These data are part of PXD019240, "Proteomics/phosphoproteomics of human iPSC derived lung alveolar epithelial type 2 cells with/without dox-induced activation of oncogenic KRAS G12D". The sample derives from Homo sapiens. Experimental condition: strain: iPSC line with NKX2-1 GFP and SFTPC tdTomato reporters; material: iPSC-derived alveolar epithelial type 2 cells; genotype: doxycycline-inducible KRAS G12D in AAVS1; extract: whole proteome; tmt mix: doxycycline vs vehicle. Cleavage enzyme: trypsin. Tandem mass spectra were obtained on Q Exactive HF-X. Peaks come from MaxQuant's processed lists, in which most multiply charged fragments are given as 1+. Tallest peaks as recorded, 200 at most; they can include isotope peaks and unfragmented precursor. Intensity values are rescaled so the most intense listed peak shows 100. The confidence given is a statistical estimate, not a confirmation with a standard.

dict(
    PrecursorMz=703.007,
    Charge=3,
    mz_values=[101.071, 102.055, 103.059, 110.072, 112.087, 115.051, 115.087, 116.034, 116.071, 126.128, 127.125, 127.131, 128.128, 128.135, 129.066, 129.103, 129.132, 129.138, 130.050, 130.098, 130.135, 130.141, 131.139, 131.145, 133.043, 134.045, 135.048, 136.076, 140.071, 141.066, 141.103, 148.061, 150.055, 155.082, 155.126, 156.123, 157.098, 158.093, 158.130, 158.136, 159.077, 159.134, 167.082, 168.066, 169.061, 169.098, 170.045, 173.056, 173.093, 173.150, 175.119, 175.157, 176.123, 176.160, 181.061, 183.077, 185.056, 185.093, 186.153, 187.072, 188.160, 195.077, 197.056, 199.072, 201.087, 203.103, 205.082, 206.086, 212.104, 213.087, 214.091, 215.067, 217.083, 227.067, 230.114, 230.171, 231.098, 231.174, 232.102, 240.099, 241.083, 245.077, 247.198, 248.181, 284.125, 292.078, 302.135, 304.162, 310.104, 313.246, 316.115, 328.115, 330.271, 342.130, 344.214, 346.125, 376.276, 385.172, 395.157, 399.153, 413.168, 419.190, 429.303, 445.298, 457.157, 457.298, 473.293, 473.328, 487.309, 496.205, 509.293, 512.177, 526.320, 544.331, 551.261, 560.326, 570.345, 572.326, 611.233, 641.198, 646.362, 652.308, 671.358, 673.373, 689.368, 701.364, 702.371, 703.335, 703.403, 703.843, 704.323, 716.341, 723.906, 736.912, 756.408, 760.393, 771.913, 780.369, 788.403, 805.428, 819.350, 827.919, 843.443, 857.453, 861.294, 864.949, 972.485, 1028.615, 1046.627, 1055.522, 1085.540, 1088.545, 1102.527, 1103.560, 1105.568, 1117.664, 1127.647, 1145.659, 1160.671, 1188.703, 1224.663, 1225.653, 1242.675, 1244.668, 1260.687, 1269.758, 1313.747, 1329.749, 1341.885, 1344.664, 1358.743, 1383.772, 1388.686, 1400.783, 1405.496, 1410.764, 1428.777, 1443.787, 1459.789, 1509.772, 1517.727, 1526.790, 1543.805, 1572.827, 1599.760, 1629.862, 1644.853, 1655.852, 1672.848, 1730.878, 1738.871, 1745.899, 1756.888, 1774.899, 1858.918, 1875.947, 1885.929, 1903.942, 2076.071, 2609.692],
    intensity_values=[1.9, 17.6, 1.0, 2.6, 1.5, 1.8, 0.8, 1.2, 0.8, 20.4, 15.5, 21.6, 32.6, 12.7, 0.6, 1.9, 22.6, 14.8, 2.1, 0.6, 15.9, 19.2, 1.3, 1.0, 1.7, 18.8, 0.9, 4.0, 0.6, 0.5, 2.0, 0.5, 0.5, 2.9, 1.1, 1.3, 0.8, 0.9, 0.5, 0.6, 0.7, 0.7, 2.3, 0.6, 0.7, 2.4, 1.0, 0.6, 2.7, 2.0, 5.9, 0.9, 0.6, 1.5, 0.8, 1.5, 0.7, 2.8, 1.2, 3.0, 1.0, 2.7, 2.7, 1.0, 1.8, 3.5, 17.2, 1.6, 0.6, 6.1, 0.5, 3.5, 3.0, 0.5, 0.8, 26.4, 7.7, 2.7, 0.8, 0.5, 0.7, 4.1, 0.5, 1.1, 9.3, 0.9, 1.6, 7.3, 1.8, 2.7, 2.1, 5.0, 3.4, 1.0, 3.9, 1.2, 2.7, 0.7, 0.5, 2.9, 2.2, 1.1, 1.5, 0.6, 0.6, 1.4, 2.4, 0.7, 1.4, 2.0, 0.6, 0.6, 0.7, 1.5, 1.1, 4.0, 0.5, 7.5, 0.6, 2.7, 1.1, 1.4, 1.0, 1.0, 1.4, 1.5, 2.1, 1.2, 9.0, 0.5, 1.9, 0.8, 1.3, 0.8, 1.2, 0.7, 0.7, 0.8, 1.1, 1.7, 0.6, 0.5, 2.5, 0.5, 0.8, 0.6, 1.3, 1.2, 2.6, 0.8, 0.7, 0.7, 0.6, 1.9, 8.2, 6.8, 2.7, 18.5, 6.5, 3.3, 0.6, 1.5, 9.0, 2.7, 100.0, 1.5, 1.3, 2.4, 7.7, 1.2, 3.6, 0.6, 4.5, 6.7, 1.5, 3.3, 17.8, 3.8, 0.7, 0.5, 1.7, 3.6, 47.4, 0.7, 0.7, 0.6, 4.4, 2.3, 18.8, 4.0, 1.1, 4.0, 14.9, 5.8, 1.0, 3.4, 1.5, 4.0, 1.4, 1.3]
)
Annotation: 134.05 -> y1 | 205.08 -> y2 | 344.21 -> b1 | 572.33 -> b2 | 701.36 -> b3 | 788.40 -> b4 | 1145.66 -> b5 | 1260.69 -> b6 | 1428.78 -> b8 | 1543.81 -> b9 | 1672.85 -> b10 | 116.03 -> y1-H2O | 187.07 -> y2-H2O | 316.12 -> y3-H2O | 1127.65 -> b5-H2O | 1242.68 -> b6-H2O | 1410.76 -> b8-H2O | 1526.79 -> b9-NH3 | 827.92 -> b10-H2O++ | 544.33 -> a2 | 673.37 -> a3 | 1117.66 -> a5 | 1400.78 -> a8 | 1644.85 -> a10 | 141.10 -> internal-PA-CO | 169.10 -> internal-PA | 173.09 -> internal-EA-CO | 183.08 -> internal-EA-H2O | 185.09 -> internal-DP-CO | 199.07 -> internal-ES-H2O | 201.09 -> internal-EA | 203.10 -> internal-ET-CO | 213.09 -> internal-DP | 217.08 -> internal-ES | 227.07 -> internal-DE-H2O | 231.10 -> internal-ET | 245.08 -> internal-DE | 284.13 -> internal-DPA | 302.14 -> internal-TEA | 328.12 -> internal-DET-H2O | 346.13 -> internal-DET | 399.15 -> internal-DPAD | 413.17 -> internal-PADE | 445.30 -> internal-SK[+229.1629] | 473.29 -> internal-K[+229.1629]D | 560.33 -> internal-SK[+229.1629]D | 570.35 -> internal-K[+229.1629]DP | 689.37 -> internal-ESK[+229.1629]D | 102.06 -> imm E | 230.17 -> tag ion | 126.13 -> reporter ion | 127.13 -> reporter ion | 127.13 -> reporter ion | 128.13 -> reporter ion | 128.14 -> reporter ion | 129.13 -> reporter ion | 129.14 -> reporter ion | 130.14 -> reporter ion | 130.14 -> reporter ion | 131.14 -> reporter ion | 131.15 -> reporter ion | 103.06 -> imm E 13C | 135.05 -> y1 13C | 206.09 -> y2 13C | 214.09 -> internal-DP 13C | 231.17 -> tag ion 13C | 232.10 -> internal-ET 13C
Best candidate: [+229.1629]-NK[+100.0160]ESK[+229.1629]DPADETEAD 0.90
PTMs: a TMT 6/10/11-plex tag on the N-terminus, succinylation on K2 and a TMT 6/10/11-plex tag on K5 | Theoretical neutral mass: 2106.0006 Da | Intensity explained: 71% | Cleavages seen: 11 of 13 | Taxon: Homo sapiens | Precursor neutral mass: 2105.999 Da